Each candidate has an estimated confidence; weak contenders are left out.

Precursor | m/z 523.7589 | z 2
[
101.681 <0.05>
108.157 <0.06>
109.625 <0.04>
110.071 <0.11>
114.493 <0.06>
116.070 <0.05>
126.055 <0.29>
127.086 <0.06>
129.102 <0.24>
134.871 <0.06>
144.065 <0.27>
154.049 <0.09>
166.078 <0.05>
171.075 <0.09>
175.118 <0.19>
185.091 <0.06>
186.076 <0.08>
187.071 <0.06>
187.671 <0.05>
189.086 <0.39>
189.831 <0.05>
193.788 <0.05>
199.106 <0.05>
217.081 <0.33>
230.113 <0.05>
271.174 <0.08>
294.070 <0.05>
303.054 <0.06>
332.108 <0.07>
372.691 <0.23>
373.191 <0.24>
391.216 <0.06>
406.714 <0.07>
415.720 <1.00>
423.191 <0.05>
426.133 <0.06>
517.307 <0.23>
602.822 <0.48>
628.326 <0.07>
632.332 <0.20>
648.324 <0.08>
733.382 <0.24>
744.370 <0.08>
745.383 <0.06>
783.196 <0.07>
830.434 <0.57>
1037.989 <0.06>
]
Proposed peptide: SEPTDTQIR (99%)
PTMs: none
Elemental formula: C42H71N13O18
Monoisotopic mass: 1045.5040 Da
Error: -0.7 ppm
Intensity explained: 49%
Backbone bonds with an ion: 5 of 8
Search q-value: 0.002
Observed mass: 1045.503 Da
Order not shown by the fragments: S1-E2, T6-I8
Fragment ions:
ion	m/z
y7^2+	415.72
y7	830.43
a2	189.09
b2	217.08
y6	733.38
y4	517.31
y5	632.33
y1	175.12
y2-NH3	271.17
y7-H2O^2+	406.71
TQ internal	230.11
PT internal	199.11

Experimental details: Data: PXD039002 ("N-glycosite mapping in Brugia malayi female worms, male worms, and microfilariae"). The sample derives from Brugia malayi. Sample conditions: material: whole worms; time: adult female; treatment: PNGase F deglycosylation in 18O water; extract: total tryptic peptides (no enrichment). The peptides come from proteins digested with trypsin. Acquisition details: instrument Q Exactive, fragmentation HCD.